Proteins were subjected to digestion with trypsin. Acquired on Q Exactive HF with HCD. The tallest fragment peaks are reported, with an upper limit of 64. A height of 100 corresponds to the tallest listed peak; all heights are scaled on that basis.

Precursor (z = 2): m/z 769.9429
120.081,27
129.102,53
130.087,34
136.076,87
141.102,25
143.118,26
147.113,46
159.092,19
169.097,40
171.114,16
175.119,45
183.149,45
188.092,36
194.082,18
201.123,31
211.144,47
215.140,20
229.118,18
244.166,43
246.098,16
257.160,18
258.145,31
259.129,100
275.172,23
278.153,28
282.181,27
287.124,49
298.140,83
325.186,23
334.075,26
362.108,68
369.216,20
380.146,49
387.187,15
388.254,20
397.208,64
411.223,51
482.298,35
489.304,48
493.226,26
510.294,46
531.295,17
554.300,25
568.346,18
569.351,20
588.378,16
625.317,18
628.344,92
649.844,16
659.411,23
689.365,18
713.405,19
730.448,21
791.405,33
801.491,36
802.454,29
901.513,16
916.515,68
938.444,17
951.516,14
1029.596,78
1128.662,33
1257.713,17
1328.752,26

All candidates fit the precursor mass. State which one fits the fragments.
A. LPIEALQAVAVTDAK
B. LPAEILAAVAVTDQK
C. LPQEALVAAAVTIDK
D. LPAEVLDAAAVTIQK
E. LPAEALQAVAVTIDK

The answer is LPAEVLDAAAVTIQK, option D. Looking at matched b and y ions, we get 4 for A, 9 for B, 4 for C, 19 for D and 8 for E.

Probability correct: 0.99
Peak labels: 129.102 (y1-H2O); 130.087 (y1-NH3); 147.113 (y1); 183.149 (a2); 211.144 (b2); 257.160 (y2-H2O); 258.145 (y2-NH3); 275.172 (y2); 282.181 (b3); 298.140 (PAE internal); 388.254 (y3); 397.208 (PAEV internal); 411.223 (b4); 482.298 (a5); 489.304 (y4); 510.294 (b5); 588.378 (y5); 625.317 (PAEVLD internal); 659.411 (y6); 713.405 (y14++); 730.448 (y7); 801.491 (y8); 916.515 (y9); 951.516 (b10); 1029.596 (y10); 1128.662 (y11); 1257.713 (y12); 1328.752 (y13)